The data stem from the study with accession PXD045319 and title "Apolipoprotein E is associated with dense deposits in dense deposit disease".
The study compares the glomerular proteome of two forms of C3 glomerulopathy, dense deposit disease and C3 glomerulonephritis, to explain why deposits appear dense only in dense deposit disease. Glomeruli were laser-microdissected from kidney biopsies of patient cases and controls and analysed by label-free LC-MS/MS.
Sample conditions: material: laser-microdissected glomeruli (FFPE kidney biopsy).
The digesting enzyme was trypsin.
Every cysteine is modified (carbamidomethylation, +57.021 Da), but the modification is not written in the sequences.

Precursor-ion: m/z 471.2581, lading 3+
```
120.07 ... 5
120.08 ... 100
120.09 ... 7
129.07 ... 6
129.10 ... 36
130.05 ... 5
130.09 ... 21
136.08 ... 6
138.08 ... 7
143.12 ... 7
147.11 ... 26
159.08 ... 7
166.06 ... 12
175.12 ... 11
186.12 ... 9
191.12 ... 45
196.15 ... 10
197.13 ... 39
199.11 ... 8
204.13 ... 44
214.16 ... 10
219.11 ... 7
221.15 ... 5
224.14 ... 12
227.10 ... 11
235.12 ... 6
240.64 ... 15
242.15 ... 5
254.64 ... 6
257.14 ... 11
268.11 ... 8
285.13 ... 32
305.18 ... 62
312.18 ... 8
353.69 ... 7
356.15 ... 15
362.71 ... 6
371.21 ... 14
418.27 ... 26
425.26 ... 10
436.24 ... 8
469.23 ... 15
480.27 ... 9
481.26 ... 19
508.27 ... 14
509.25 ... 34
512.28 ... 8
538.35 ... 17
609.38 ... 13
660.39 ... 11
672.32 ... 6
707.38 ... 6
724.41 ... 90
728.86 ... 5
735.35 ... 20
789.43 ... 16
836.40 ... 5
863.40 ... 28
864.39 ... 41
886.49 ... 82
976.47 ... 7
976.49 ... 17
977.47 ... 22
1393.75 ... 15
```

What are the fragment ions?
147.11 y1, 204.13 y2, 305.18 y3, 418.27 y4, 660.39 y6, 789.43 y7, 886.49 y8, 512.28 y9^2, 242.15 b2, 129.10 y1-18, 130.09 y1-17, 186.12 y2-18, 224.14 b2-18, 371.21 b3-18, 508.27 b4-18, 509.25 b4-17, 254.64 b4-18^2, 735.35 b6-17, 863.40 b7-18, 864.39 b7-17, 976.49 b8-18, 977.47 b8-17, 214.16 a2, 159.08 internal TG, 199.11 internal PE-28, 227.10 internal PE, 235.12 internal HP, 257.14 internal FH-28, 285.13 internal FH, 356.15 internal PEQ[+0.9840], 469.23 internal PEQ[+0.9840]L, 120.08 imm. F

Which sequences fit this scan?
QLFHPEQ[+0.9840]LITGK (confidence 0.85); QIFHPEQ[+0.9840]LITGK (confidence 0.10)
Mass alone cannot separate the I and L versions.

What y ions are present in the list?
y1, y2, y3, y4, y6, y7, y8 and y9.

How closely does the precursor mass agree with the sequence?
The error is +1.2 ppm, given a calculated m/z of 471.2575.